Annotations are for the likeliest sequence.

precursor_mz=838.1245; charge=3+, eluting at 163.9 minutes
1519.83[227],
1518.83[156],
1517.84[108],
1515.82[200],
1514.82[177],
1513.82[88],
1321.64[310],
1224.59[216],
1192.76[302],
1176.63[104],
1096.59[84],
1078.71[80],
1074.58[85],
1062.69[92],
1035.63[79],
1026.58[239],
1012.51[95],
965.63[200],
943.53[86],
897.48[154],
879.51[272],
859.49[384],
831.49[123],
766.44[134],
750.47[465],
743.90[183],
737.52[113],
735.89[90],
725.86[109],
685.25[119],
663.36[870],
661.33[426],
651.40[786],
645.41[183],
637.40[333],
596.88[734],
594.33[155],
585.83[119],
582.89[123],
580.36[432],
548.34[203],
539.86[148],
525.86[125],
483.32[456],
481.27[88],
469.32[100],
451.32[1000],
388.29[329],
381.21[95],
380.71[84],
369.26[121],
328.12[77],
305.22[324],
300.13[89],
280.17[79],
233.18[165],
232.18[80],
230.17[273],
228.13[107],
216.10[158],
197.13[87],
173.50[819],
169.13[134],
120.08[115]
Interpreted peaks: 451.32: y1+, 580.36: y2+, 651.40: y3+, 750.47: y4+, 879.51: y5+, 1026.58: y6+, 548.34: b2+, 663.36: b3+, 380.71: b4++, 859.49: b5+, 1074.58: b7+, 594.33: b8++, 743.90: b11++, 585.83: b8-NH3++, 831.49: a5+, 300.13: internal NNA, 328.12: internal DDP, 120.08: imm F, 305.22: whole tag
Peptide candidates: {"K(+304.21)DDPVTNLNNAFEVAEK(+304.21)": 0.95}
Source protein: Alpha-actinin-4 (Actn4, P57780)
Position in protein: 218-234
Observed mass: 2511.352 Da

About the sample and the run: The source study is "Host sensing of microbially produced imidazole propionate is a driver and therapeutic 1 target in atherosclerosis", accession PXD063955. Origin (species): Mus musculus. Protease: trypsin. The spectra come from Orbitrap Fusion, and fragmentation was by HCD.